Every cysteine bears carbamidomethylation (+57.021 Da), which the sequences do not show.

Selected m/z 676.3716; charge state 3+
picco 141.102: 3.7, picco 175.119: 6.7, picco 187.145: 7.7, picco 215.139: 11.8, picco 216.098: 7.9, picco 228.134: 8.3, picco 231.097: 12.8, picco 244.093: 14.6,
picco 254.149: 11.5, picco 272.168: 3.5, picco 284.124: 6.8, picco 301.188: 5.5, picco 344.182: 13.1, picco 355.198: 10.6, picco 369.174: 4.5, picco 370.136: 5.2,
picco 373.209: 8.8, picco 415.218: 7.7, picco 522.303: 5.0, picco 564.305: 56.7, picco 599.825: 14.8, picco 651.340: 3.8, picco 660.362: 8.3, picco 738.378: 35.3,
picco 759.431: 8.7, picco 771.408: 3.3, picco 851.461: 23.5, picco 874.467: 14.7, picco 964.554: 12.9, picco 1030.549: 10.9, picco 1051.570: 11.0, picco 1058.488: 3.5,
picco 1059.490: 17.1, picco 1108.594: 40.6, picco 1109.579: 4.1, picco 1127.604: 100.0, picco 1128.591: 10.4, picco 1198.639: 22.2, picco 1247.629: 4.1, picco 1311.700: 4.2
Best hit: GTLTLTEIAPGVDVEEVKR
Match probability: 99%
Next best: none close
Monoisotopic mass: 2026.0946 Da; Intensity explained: 60%; Bond coverage: 9 of 18; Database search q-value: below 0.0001; From protein: Succinyl-CoA:3-ketoacid-coenzyme A transferase (SMACR_03604, A0A8S9A2P8); Protein positions: 525-543; Neutral mass: 2026.093 Da; Order not shown by the fragments: G1-T4, T6-I8, G11-V12, E15-K18
Labelled peaks:
- y10, 1127.604
- y10++, 564.305
- y11, 1198.639
- y11++, 599.825
- y7, 874.467
- internal LTE, 344.182
- internal TE, 231.097
- internal TL, 215.139
- b3-H2O, 254.149
- y9, 1030.549
- b4-H2O, 355.198
- b4, 373.209
- y6, 759.431
- y5, 660.362
- internal TL-CO, 187.145
- internal TEIA, 415.218
- y1, 175.119
- internal PGVD, 369.174
- y10-H2O, 1109.579
- y14++, 771.408

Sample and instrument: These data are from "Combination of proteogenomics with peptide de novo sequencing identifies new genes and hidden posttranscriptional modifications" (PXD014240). This sample is of Sordaria macrospora origin. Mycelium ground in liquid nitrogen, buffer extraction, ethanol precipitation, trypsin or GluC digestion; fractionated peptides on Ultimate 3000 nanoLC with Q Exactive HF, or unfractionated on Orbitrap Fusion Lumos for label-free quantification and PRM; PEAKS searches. Recorded for this sample: strain: R19027 (wild type); genotype: wild type; genome: PRJNA391581; material: mycelium; time: 7 days; medium: BMM liquid medium; method: trypsin digestion, pH 8. The proteins had been digested by trypsin.